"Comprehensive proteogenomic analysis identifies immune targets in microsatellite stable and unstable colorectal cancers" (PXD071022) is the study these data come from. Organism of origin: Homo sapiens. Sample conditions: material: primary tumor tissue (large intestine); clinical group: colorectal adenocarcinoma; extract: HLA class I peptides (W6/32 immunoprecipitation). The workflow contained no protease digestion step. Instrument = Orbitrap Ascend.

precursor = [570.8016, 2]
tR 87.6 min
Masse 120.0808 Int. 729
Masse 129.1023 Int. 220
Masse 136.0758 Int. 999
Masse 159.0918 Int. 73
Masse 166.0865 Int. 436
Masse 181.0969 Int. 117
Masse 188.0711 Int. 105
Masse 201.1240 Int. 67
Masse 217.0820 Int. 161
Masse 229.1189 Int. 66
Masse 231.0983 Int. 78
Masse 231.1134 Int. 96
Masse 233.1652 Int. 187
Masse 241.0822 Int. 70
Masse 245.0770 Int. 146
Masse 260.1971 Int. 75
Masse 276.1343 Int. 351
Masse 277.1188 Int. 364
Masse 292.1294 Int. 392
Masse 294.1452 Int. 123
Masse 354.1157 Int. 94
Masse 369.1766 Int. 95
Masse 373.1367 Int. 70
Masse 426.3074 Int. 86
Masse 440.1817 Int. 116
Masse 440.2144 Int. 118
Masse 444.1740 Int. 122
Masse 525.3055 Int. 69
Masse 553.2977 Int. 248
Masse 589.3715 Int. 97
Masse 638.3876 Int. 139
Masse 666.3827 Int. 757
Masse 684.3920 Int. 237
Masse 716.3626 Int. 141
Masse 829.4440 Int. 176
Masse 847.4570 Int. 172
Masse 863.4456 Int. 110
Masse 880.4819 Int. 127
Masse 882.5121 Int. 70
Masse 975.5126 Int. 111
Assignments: F immonium at 120.0808, Y immonium at 136.0758, y1 at 166.0865, a2 at 231.0983, b2-H2O at 241.0822, y2-H2O at 276.1343, y2-NH3 at 277.1188, int(YQ) at 292.1294, y2 at 294.1452, b3-H2O at 369.1766, int(KALI) at 426.3074, y3-NH3 at 440.1817, b4-H2O at 440.2144, b5-H2O at 553.2977, b6-H2O at 666.3827, b6 at 684.3920, b7-H2O at 829.4440, b7 at 847.4570, y7 at 882.5121, b8 at 975.5126
Sequence: EEKALIYQF
Confidence in the match: 0.99
Chemical formula: C54H81N11O16; Error: +2.1 ppm; Protein: Gamma-glutamyl hydrolase (GGH, Q92820); Location: 292-300; Protein's organism: Homo sapiens